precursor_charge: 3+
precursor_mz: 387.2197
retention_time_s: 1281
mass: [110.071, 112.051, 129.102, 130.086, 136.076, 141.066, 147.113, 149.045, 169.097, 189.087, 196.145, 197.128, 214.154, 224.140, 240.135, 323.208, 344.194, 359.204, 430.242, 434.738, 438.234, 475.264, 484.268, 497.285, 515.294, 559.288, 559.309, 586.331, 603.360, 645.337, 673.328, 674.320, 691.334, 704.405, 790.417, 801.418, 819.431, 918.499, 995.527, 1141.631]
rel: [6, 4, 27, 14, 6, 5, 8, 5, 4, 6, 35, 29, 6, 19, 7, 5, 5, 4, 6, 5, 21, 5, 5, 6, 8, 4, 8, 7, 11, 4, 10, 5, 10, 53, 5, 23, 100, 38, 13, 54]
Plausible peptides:
1. QLVDTARTQK (99%)
Modifications: none
Formula: C48H86N16O17
Precursor mass error: +1.4 ppm
Backbone bonds with an ion: 5 of 9
Source protein: Eukaryotic translation initiation factor 3 subunit D (EIF3D, O15371)
Species: Homo sapiens
Observed mass: 1158.637 Da
Peak annotations: 147.113 -> y1; 603.360 -> y5; 704.405 -> y6; 819.431 -> y7; 918.499 -> y8; 129.102 -> y1-18; 130.086 -> y1-17; 515.294 -> y4-17; 586.331 -> y5-17; 344.194 -> y6-17^2+; 801.418 -> y7-18; 224.140 -> b2-18; 323.208 -> b3-18; 438.234 -> b4-18; 995.527 -> b9-18; 214.154 -> a2; 430.242 -> int(TART)

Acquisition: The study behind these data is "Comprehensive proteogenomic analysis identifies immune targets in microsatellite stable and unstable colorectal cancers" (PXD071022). This sample is of Homo sapiens origin. Conditions of this sample: material: primary tumor tissue (sigmoid colon); clinical group: colon adenocarcinoma; extract: HLA class I peptides (W6/32 immunoprecipitation). Sample preparation did not include digestion with a protease. Recorded on Orbitrap Ascend.